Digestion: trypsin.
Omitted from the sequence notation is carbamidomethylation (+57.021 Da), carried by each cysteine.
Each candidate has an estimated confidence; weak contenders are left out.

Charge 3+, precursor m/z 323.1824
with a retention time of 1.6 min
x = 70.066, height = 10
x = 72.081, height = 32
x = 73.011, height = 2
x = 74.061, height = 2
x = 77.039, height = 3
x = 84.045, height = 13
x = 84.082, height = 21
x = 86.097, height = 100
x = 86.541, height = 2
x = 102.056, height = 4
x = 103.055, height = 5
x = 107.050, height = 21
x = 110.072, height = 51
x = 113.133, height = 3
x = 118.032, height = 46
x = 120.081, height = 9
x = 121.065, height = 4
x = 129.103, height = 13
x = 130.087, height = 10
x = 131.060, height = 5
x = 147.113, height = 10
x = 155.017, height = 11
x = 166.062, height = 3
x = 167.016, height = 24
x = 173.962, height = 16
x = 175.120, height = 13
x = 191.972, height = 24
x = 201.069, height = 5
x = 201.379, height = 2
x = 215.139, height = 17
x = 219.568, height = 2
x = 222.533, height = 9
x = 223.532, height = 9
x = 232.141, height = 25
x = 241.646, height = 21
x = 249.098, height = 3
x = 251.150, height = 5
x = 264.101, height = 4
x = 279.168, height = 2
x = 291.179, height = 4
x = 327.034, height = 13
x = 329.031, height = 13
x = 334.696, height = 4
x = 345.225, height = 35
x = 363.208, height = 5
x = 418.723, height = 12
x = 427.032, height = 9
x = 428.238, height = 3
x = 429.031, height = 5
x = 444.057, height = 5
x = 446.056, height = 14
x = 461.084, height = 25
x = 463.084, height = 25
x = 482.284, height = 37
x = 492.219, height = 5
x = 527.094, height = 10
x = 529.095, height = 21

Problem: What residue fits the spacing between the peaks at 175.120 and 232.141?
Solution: The residue matching the gap of 57.021 is glycine (G), residue mass 57.021.

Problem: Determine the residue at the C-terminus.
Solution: That is arginine (R).

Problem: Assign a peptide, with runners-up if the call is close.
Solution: LEGSVHLGR (confidence 99%)

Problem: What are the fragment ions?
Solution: 72.081 = imm. V | 84.045 = imm. E-H2O | 86.097 = imm. L/I | 102.056 = imm. E | 110.072 = imm. H | 175.120 = y1 | 215.139 = a2 | 232.141 = y2 | 241.646 = y4++ | 251.150 = int. HL | 291.179 = y5++ | 334.696 = y6++ | 345.225 = y3 | 363.208 = y7++ | 418.723 = y8-H2O++ | 482.284 = y4

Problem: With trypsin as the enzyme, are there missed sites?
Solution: No missed sites.

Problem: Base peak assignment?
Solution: m/z 86.097 is imm. L/I: the immonium ion of leucine or isoleucine.

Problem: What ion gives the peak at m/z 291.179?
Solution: The signal at m/z 291.179 corresponds to y5++, namely the last 5 residues (VHLGR), charge 2+.